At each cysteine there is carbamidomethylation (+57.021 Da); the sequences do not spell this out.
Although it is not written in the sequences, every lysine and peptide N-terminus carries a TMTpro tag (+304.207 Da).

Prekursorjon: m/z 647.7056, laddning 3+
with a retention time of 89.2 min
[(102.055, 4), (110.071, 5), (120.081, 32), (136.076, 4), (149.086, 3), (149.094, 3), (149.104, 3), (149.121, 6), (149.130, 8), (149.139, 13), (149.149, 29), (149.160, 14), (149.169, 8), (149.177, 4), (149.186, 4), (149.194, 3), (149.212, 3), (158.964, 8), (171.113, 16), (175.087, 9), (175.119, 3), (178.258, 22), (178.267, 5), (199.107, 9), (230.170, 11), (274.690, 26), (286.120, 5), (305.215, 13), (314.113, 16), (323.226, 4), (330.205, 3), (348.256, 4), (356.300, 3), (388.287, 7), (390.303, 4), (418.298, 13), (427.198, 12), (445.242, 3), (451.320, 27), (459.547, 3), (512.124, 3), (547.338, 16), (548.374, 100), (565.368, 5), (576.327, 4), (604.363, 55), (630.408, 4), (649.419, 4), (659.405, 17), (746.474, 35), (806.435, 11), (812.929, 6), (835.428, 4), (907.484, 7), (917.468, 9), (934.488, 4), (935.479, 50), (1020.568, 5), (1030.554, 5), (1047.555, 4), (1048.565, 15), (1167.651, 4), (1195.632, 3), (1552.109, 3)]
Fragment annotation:
m/z 451.320: y1
m/z 548.374: y2
m/z 274.690: y2^2+
m/z 649.419: y3
m/z 746.474: y4
m/z 418.298: b1
m/z 547.338: b2
m/z 604.363: b3
m/z 806.435: b4
m/z 935.479: b5
m/z 1048.565: b6
m/z 1195.632: b7
m/z 917.468: b5-H2O
m/z 1030.554: b6-H2O
m/z 390.303: a1
m/z 907.484: a5
m/z 1020.568: a6
m/z 171.113: int(PT-CO)
m/z 199.107: int(PT)
m/z 102.055: immonium E
m/z 120.081: immonium F
m/z 305.215: whole tag
Proposed peptide: LEGW[Oxidation]ELFPTPK
Conf.: 75%
Precursor neutral mass: 1940.095 Da

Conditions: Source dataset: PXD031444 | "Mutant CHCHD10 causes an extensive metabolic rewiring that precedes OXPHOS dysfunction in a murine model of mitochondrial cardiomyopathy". The origin of the sample is Mus musculus. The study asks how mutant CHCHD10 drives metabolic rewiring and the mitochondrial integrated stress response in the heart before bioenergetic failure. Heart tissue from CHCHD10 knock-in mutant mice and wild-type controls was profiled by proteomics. The sample: material: heart. Proteins were cut into peptides with trypsin. Mass spectrometer: Orbitrap Fusion Lumos. Fragmentation method: HCD.